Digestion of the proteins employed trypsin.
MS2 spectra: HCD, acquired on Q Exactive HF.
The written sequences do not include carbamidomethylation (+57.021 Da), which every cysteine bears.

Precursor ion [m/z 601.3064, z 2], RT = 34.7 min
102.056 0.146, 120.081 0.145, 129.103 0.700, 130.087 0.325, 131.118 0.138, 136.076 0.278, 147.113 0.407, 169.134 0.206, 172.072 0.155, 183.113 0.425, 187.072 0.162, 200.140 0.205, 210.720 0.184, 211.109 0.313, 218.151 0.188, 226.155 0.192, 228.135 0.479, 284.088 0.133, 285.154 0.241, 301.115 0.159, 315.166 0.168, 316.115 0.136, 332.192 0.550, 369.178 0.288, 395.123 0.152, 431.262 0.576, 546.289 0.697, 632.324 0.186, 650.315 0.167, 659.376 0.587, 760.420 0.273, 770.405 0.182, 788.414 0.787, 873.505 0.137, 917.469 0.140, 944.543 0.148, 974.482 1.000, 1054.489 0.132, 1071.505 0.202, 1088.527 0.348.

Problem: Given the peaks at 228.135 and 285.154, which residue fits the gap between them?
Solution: The spacing comes out at 57.019. That corresponds to glycine (G), residue mass 57.021.

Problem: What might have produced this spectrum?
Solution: INGEEIDVNAK - 99%

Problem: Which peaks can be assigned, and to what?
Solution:
102.056	immonium E
129.103	y1-18
130.087	y1-17
147.113	y1
172.072	int NG
187.072	int GE
200.140	a2
211.109	b2-17
218.151	y2
228.135	b2
285.154	b3
301.115	int NGE
315.166	y3-17
316.115	int GEE
332.192	y3
431.262	y4
546.289	y5
659.376	y6
770.405	y7-18
788.414	y7
917.469	y8
974.482	y9
1071.505	y10-17
1088.527	y10

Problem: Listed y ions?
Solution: y1, y2, y3, y4, y5, y6, y7, y8, y9 and y10.

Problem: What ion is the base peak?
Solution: What appears at m/z 974.482 is y9, namely the last 9 residues (GEEIDVNAK), charge 1+.

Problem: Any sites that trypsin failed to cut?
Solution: Missed cleavages: none.